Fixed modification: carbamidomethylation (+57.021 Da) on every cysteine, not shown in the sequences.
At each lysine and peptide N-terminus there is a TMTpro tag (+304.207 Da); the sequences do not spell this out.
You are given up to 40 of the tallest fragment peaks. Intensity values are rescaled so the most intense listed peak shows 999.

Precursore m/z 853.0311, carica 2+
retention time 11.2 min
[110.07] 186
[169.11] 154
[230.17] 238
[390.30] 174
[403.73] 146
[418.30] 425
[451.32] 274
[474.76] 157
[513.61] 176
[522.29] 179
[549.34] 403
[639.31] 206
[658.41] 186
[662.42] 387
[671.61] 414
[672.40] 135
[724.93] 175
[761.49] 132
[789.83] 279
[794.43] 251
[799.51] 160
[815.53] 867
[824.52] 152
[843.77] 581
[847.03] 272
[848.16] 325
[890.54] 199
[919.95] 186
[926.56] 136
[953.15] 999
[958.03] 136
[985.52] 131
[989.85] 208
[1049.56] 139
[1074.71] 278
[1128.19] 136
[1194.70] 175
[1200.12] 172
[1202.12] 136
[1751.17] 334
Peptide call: IMLVEPPVAK, near certain, 99%
Theoretical neutral mass: 1704.0505 Da
Error: -1.7 ppm
Intensity explained: 29%
Cleavages seen: 6 of 9
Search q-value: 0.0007
Protein: Protein SON (SON, P18583)
Organism: Homo sapiens
Assignments: 451.32 y1, 815.53 y5, 418.30 b1, 549.34 b2, 662.42 b3, 761.49 b4, 890.54 b5, 926.56 y6-H2O, 390.30 a1

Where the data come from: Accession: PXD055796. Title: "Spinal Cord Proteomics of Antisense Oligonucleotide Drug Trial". Source organism: Homo sapiens. Recorded for this sample: run type: fraction series; material: spinal cord tissue; extract: high-pH reversed-phase peptide fraction; fraction: 23. Proteins were proteolysed with trypsin. Which instrument and fragmentation? Orbitrap Astral and HCD.